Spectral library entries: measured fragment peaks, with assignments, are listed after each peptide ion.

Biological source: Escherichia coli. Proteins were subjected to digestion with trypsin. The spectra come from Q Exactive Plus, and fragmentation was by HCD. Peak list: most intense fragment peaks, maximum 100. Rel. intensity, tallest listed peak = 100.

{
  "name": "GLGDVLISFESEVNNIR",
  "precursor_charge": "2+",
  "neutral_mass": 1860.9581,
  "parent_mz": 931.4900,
  "peak_list": [[1194.57,100,"y10"],[1307.66,50,"y11"],[1420.75,31,"y12"],[1107.54,30,"y9"],[555.31,22,"b6"],[960.48,21,"y8"],[343.16,21,"b4"],[831.43,20,"y7"],[442.23,19,"b5"],[438.24,14],[414.24,13,"a5"],[527.32,12,"a6"],[510.29,10],[516.29,9,"y4"],[615.36,9,"y5"],[143.12,9,"a2"],[537.30,8,"b6-H2O"],[385.21,8,"internal-LGDV"],[175.12,8,"y1"],[668.40,7,"b7"],[456.25,7],[424.22,7,"b5-H2O"],[171.11,7,"b2"],[410.24,6],[187.14,6],[744.40,6,"y6"],[640.40,6,"a7"],[272.13,6,"internal-GDV"],[213.16,6,"internal-VL"],[329.15,5],[132.73,5],[1177.57,5,"y10-H2O 13C"],[650.39,5,"b7-H2O"],[453.27,5],[509.31,5],[288.20,4,"y2"],[325.15,4,"b4-H2O"],[340.19,4],[297.16,4],[228.13,4,"b3"],[215.14,4],[1176.57,4,"y10-H2O"],[225.16,4],[286.14,4,"internal-LGD"],[136.08,4],[1289.64,4,"y11-H2O"],[397.21,4],[411.23,4],[498.29,4],[1519.81,4,"y13"],[197.17,3],[623.38,3],[183.11,3],[396.22,3],[551.32,3],[286.18,3],[383.27,3],[129.10,3],[402.25,3,"y3"],[145.30,2],[328.19,2,"internal-DVL"],[1194.37,2],[1194.85,2],[357.21,2],[642.34,2],[1194.30,2],[569.33,2],[470.30,2],[132.84,2],[199.18,2],[412.18,2],[499.26,1,"y4-NH3"],[226.12,1],[185.16,1,"internal-VL-CO"],[270.18,1],[326.24,1,"internal-VLI"],[284.20,1],[953.50,1],[1119.61,1],[657.36,1],[1117.59,1],[669.39,1],[771.41,1],[239.17,1],[407.19,1],[1123.57,1],[641.31,1],[806.39,1],[918.47,1],[442.28,1],[693.01,1],[157.86,1],[1190.62,1],[1403.71,1,"y12-NH3"],[201.09,1],[145.29,1],[673.35,1],[790.41,1],[523.33,1],[353.22,1]]
}
Match confidence: very strong

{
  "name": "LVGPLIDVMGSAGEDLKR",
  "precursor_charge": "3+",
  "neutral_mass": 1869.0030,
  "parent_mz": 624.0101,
  "peak_list": [[185.16,100,"a2"],[932.48,54,"y9"],[829.43,45,"y16++"],[1063.52,38,"y10"],[268.17,36,"internal-GPL"],[1277.62,32,"y12"],[213.16,31,"b2"],[717.39,26,"y6"],[639.31,22,"y12++"],[155.08,21,"internal-GP"],[695.85,19,"y13++"],[353.25,16],[1162.59,16,"y11"],[875.46,14,"y8"],[581.80,13,"y11++"],[788.42,13,"y7"],[752.40,12,"y14++"],[136.08,11],[315.13,10],[211.14,10,"internal-PL"],[532.27,10,"y10++"],[175.12,9,"y1"],[496.28,9],[554.80,9],[416.30,8,"y3"],[439.26,8,"internal-PLID"],[531.33,8,"y4"],[381.25,8,"internal-GPLI"],[545.79,7],[183.15,7,"internal-PL-CO"],[1390.70,7,"y13"],[800.92,7,"y15++"],[328.19,7,"internal-IDV"],[534.28,6,"y15+++"],[517.27,6],[270.18,6,"b3"],[595.35,6],[394.72,6,"y7++"],[478.27,6],[466.74,6,"y9++"],[240.17,6],[567.35,4],[324.23,4,"internal-PLI"],[660.37,3,"y5"],[215.10,3,"internal-DV"],[187.07,3],[187.11,3,"internal-DV-CO"],[1108.58,3],[853.47,3],[480.32,3,"b5"],[726.39,3],[383.19,3],[482.26,3],[605.33,3],[367.23,3,"b4"],[201.12,3,"internal-ID-CO"],[1090.58,3],[169.10,3],[129.10,3],[538.33,3,"internal-PLIDV"],[575.36,2],[878.97,2,"y17++"],[1011.53,2],[228.13,2],[438.24,2,"y8++"],[674.43,2],[902.55,2],[527.29,2],[229.12,2,"internal-ID"],[452.32,2],[185.13,2],[183.11,2],[141.07,2,"internal-SA-H2O"],[157.13,2],[284.20,2],[734.87,2],[337.19,2],[159.08,2,"internal-SA"],[414.20,2],[199.18,2],[536.79,2],[476.27,2],[215.14,2],[171.11,2],[644.82,2],[919.50,2],[326.13,2],[1380.01,2],[395.23,1],[264.32,1],[243.13,1],[185.06,1],[136.18,1],[142.53,1]]
}
Match confidence: very strong